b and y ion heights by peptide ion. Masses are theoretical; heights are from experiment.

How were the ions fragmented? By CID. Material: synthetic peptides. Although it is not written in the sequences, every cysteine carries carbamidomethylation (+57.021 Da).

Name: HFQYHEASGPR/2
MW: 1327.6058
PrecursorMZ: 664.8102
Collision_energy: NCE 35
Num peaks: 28
244.135 1 y(5)^2
272.172 1 y(2)
285.135 42 b(2)
329.193 4 y(3)
357.161 1 b(5)^2
377.186 2 y(7)^2
413.193 7 b(3)
416.225 7 y(4)
457.201 1 b(7)^2
458.717 5 y(8)^2
487.262 20 y(5)
500.717 3 b(8)^2
522.747 3 y(9)^2
529.228 2 b(9)^2
576.257 14 b(4)
577.754 5 b(10)^2
596.281 79 y(10)^2
616.305 22 y(6)
713.315 7 b(5)
753.364 42 y(7)
842.358 16 b(6)
913.395 7 b(7)
916.427 58 y(8)
1000.427 5 b(8)
1044.486 100 y(9)
1057.449 2 b(9)
1154.501 1 b(10)
1191.554 16 y(10)

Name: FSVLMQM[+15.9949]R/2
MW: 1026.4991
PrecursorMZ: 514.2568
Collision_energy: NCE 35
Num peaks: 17
175.119 3 y(1)
235.108 13 b(2)
291.130 1 y(4)^2
322.154 10 y(2)
334.176 17 b(3)
347.672 2 y(5)^2
397.207 47 y(6)^2
440.723 6 y(7)^2
447.260 25 b(4)
450.213 43 y(3)
578.301 9 b(5)
581.253 100 y(4)
694.337 94 y(5)
706.359 3 b(6)
793.406 37 y(6)
853.395 3 b(7)
880.438 7 y(7)

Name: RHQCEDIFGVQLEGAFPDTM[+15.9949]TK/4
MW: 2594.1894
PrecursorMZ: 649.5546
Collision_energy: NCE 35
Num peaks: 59
198.102 1 y(3)^2
248.160 1 y(2)
276.114 1 b(6)^3
291.632 1 b(4)^2
294.167 1 b(2)
306.139 1 y(5)^2
313.808 1 b(7)^3
354.665 17 y(6)^2
356.153 1 b(5)^2
362.831 1 b(8)^3
381.838 1 b(9)^3
395.196 1 y(3)
414.861 2 b(10)^3
422.226 1 b(3)
428.199 13 y(7)^2
457.547 2 b(11)^3
470.209 2 b(7)^2
492.229 4 y(9)^2
495.242 8 b(12)^3
496.244 2 y(4)
538.256 12 b(13)^3
543.743 2 b(8)^2
557.263 21 b(14)^3
572.254 5 b(9)^2
580.942 41 b(15)^3
611.271 4 y(5)
613.292 5 y(11)^2
621.788 9 b(10)^2
629.965 18 b(16)^3
662.316 1 b(17)^3
677.321 1 y(12)^2
685.817 15 b(11)^2
700.658 1 b(18)^3
708.323 76 y(6)
711.299 1 b(5)
734.341 1 b(19)^3
742.359 10 b(12)^2
755.366 1 y(14)^2
783.353 2 b(20)^3
806.880 12 b(13)^2
817.035 5 b(21)^3
826.326 2 b(6)
828.901 2 y(15)^2
835.391 30 b(14)^2
855.392 17 y(7)
870.910 100 b(15)^2
885.443 1 y(16)^2
926.429 3 y(8)
939.410 1 b(7)
944.444 24 b(16)^2
983.450 9 y(9)
1007.477 1 y(18)^2
1050.484 1 b(18)^2
1086.479 1 b(8)
1112.493 1 y(10)
1151.522 1 y(20)^2
1225.577 1 y(11)
1242.568 1 b(10)
1370.627 1 b(11)

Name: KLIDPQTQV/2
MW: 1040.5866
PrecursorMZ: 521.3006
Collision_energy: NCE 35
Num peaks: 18
242.186 3 b(2)
246.145 11 y(2)
284.179 1 b(5)^2
347.193 15 y(3)
348.208 4 b(6)^2
355.270 70 b(3)
398.732 30 b(7)^2
462.761 78 b(8)^2
470.297 100 b(4)
475.251 2 y(4)
567.350 2 b(5)
572.304 71 y(5)
687.331 67 y(6)
695.409 46 b(6)
796.456 39 b(7)
800.415 4 y(7)
913.499 1 y(8)
924.515 26 b(8)

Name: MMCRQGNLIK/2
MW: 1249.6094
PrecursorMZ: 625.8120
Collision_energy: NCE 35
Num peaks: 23
260.197 15 y(2)
263.088 4 b(2)
354.143 1 b(5)^2
373.281 9 y(3)
382.654 1 b(6)^2
423.119 4 b(3)
439.675 10 b(7)^2
487.324 36 y(4)
494.771 16 y(8)^2
496.217 41 b(8)^2
544.345 15 y(5)
552.759 10 b(9)^2
560.292 15 y(9)^2
579.220 14 b(4)
672.404 8 y(6)
707.279 9 b(5)
764.300 7 b(6)
828.505 6 y(7)
878.343 23 b(7)
988.536 10 y(8)
991.427 80 b(8)
1104.511 100 b(9)
1119.576 3 y(9)

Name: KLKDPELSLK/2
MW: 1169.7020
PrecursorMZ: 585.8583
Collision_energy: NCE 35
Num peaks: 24
242.186 11 b(2)
260.197 5 y(2)
291.684 1 b(5)^2
295.181 1 y(5)^2
347.229 5 y(3)
356.205 1 b(6)^2
370.281 9 b(3)
401.221 1 y(7)^2
412.747 2 b(7)^2
456.263 8 b(8)^2
460.313 15 y(4)
465.269 16 y(8)^2
485.308 31 b(4)
512.805 11 b(9)^2
521.811 68 y(9)^2
589.356 1 y(5)
686.408 100 y(6)
711.404 11 b(6)
801.435 31 y(7)
824.488 6 b(7)
911.520 8 b(8)
929.530 34 y(8)
1024.604 15 b(9)
1042.614 24 y(9)

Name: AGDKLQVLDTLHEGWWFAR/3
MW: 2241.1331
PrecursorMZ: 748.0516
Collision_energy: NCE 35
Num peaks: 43
243.140 2 b(5)^2
244.093 6 b(3)
246.156 3 y(2)
290.156 2 y(4)^2
307.169 1 b(6)^2
372.188 12 b(4)
383.195 1 y(5)^2
393.224 12 y(3)
413.245 2 b(8)^2
485.272 31 b(5)
521.282 11 b(10)^2
544.757 94 y(8)^2
579.304 33 y(4)
601.299 16 y(9)^2
613.330 17 b(6)
646.354 41 b(12)^2
651.823 77 y(10)^2
709.336 33 y(11)^2
710.875 67 b(13)^2
712.399 41 b(7)
739.386 19 b(14)^2
765.383 35 y(5)
765.878 35 y(12)^2
815.412 53 y(13)^2
822.405 100 y(6)
825.483 19 b(8)
879.442 54 y(14)^2
925.465 7 b(16)^2
940.510 38 b(9)
951.447 100 y(7)
998.999 5 b(17)^2
1000.031 14 y(16)^2
1041.557 11 b(10)
1088.506 62 y(8)
1154.642 30 b(11)
1201.590 7 y(9)
1291.700 1 b(12)
1302.638 5 y(10)
1417.665 5 y(11)
1420.743 1 b(13)
1530.749 1 y(12)
1629.817 1 y(13)
1663.844 1 b(15)

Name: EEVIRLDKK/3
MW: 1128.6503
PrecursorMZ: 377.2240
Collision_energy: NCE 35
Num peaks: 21
138.108 19 y(2)^2
147.113 4 y(1)
252.163 1 y(4)^2
259.092 2 b(2)
275.208 43 y(2)
314.177 1 b(5)^2
330.214 100 y(5)^2
358.161 1 b(3)
370.719 8 b(6)^2
386.756 60 y(6)^2
390.235 5 y(3)
428.232 7 b(7)^2
436.290 66 y(7)^2
471.245 1 b(4)
492.280 20 b(8)^2
500.811 2 y(8)^2
503.319 5 y(4)
627.346 1 b(5)
740.430 1 b(6)
772.504 1 y(6)
855.457 1 b(7)

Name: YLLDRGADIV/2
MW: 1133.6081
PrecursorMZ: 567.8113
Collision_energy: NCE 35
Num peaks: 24
231.170 10 y(2)
277.155 34 b(2)
315.682 1 y(6)^2
331.187 1 b(5)^2
346.197 5 y(3)
373.196 1 y(7)^2
390.239 5 b(3)
395.216 2 b(7)^2
417.234 1 y(4)
429.738 7 y(8)^2
452.730 83 b(8)^2
474.256 3 y(5)
486.280 5 y(9)^2
505.266 5 b(4)
509.272 100 b(9)^2
630.357 5 y(6)
661.367 9 b(5)
718.388 2 b(6)
745.384 21 y(7)
789.425 24 b(7)
858.468 86 y(8)
904.452 85 b(8)
971.552 3 y(9)
1017.536 31 b(9)

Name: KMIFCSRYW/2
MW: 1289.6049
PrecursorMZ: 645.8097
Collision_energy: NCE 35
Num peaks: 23
205.097 2 y(1)
260.143 6 b(2)
306.150 1 y(4)^2
368.160 7 y(2)
373.227 10 b(3)
384.183 1 b(6)^2
386.166 1 y(5)^2
459.700 4 y(6)^2
462.233 8 b(7)^2
516.242 5 y(7)^2
520.295 10 b(4)
524.262 6 y(3)
543.765 24 b(8)^2
581.762 2 y(8)^2
611.294 22 y(4)
680.326 7 b(5)
767.358 2 b(6)
771.324 47 y(5)
918.393 100 y(6)
923.459 10 b(7)
1031.477 96 y(7)
1086.522 3 b(8)
1162.517 72 y(8)

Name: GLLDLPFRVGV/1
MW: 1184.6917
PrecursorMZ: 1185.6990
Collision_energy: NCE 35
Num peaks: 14
399.224 1 b(4)
430.277 1 y(4)
512.308 1 b(5)
577.346 1 y(5)
609.361 1 b(6)
674.398 7 y(6)
756.429 1 b(7)
787.482 100 y(7)
902.509 2 y(8)
912.530 4 b(8)
1011.599 1 b(9)
1015.594 1 y(9)
1068.620 2 b(10)
1128.678 1 y(10)

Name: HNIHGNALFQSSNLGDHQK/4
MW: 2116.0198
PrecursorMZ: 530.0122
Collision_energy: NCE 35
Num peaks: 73
176.424 1 y(4)^3
183.100 1 b(3)^2
187.096 1 b(5)^3
206.619 4 y(3)^2
225.110 1 b(6)^3
233.126 3 y(6)^3
248.789 1 b(7)^3
251.630 16 b(4)^2
252.109 16 b(2)
264.132 1 y(4)^2
271.140 2 y(7)^3
275.171 7 y(2)
280.140 5 b(5)^2
286.484 1 b(8)^3
292.643 4 y(5)^2
300.151 1 y(8)^3
329.161 1 y(9)^3
335.507 2 b(9)^3
337.162 25 b(6)^2
349.185 14 y(6)^2
365.193 8 b(3)
372.680 67 b(7)^2
378.193 12 b(10)^3
406.206 23 y(7)^2
407.204 19 b(11)^3
412.230 13 y(3)
420.870 15 y(11)^3
429.222 73 b(8)^2
436.214 2 b(12)^3
449.723 14 y(8)^2
458.565 4 y(12)^3
474.229 4 b(13)^3
493.239 19 y(9)^2
502.252 12 b(4)
502.757 76 b(9)^2
511.923 65 b(14)^3
539.266 3 y(15)^3
557.268 11 y(10)^2
559.274 4 b(5)
566.786 83 b(10)^2
569.273 1 b(16)^3
584.279 100 y(5)
584.952 21 y(16)^3
610.302 34 b(11)^2
614.959 14 b(17)^3
622.647 12 y(17)^3
630.802 60 y(11)^2
653.818 9 b(12)^2
660.661 29 y(18)^3
673.316 3 b(6)
687.344 29 y(12)^2
697.363 36 y(6)
710.839 68 b(13)^2
722.863 17 y(13)^2
744.354 8 b(7)
767.381 5 b(14)^2
779.884 11 y(14)^2
808.395 25 y(15)^2
811.406 27 y(7)
853.406 10 b(16)^2
857.438 13 b(8)
876.924 1 y(16)^2
898.438 7 y(8)
921.935 1 b(17)^2
933.466 1 y(17)^2
985.470 11 y(9)
990.488 1 y(18)^2
1004.506 6 b(9)
1113.528 1 y(10)
1132.565 2 b(10)
1219.597 1 b(11)
1260.597 1 y(11)
1306.629 1 b(12)